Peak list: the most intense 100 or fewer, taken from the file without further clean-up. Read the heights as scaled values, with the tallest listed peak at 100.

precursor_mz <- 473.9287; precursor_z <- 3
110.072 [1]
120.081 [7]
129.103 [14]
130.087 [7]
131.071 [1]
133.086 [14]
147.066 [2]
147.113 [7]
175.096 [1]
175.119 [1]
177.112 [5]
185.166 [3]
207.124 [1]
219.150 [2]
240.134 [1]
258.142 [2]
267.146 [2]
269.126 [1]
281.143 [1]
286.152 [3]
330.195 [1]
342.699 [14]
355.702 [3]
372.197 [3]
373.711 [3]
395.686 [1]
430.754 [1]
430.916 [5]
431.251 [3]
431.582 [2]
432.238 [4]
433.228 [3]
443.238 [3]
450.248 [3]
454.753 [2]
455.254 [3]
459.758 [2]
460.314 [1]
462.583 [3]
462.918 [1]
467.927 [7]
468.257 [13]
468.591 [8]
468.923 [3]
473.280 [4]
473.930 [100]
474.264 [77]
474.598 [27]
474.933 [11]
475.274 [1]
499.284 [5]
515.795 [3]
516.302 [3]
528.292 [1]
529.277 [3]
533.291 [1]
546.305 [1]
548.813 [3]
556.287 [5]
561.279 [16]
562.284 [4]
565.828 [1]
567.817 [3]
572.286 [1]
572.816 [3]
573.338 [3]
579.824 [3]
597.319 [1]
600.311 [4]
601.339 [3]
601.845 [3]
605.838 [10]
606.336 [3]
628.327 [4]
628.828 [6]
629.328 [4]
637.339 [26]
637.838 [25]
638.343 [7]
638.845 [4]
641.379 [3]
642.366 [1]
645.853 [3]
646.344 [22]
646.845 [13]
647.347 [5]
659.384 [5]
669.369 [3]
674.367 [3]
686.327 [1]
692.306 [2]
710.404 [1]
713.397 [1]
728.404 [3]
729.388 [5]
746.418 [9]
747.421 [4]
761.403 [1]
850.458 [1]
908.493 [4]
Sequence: ERFQLSLRQDK - near certain, 99%
Formula: C61H102N20O19
Share of listed intensity explained: 71%
Bond coverage: 10 of 10
From protein: Receptor-type tyrosine-protein phosphatase R (PTPRR, Q15256)
Precursor neutral mass: 1418.764 Da
Order taken from the database: none
Peak annotations:
147.113: y1 +K
546.305: y4 +RQD
659.384: y5 +L
330.195: y5^2+
746.418: y6 +S
373.711: y6^2+
567.817: y9^2+ +FQL
430.916: y10^3+ +R
286.152: b2 +ER
433.228: b3 +F
561.279: b4 +Q
281.143: b4^2+
674.367: b5 +L
761.403: b6 +S
515.795: b8^2+ +LR
579.824: b9^2+ +Q
637.339: b10^2+ +D
129.103: y1-18
130.087: y1-17
528.292: y4-18
529.277: y4-17
641.379: y5-18
642.366: y5-17
728.404: y6-18
729.388: y6-17
269.126: b2-17
372.197: b6-18^2+
628.327: b10-18^2+
628.828: b10-17^2+
467.927: parent-18^3+
468.257: parent-17^3+
473.930: parent^3+
432.238: RFQ internal
120.081: imm(F)
431.251: y10^3+ M+1
431.582: y10^3+ M+2
468.591: parent-17^3+ M+1
468.923: parent-17^3+ M+2
474.264: parent^3+ M+1
474.598: parent^3+ M+2
474.933: parent^3+ M+3
562.284: b4 M+1
629.328: b10-17^2+ M+1
637.838: b10^2+ M+1
638.343: b10^2+ M+2
638.845: b10^2+ M+3
747.421: y6 M+1

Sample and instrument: Source organism: Homo sapiens. Protein cleavage by trypsin. Fragmented using HCD.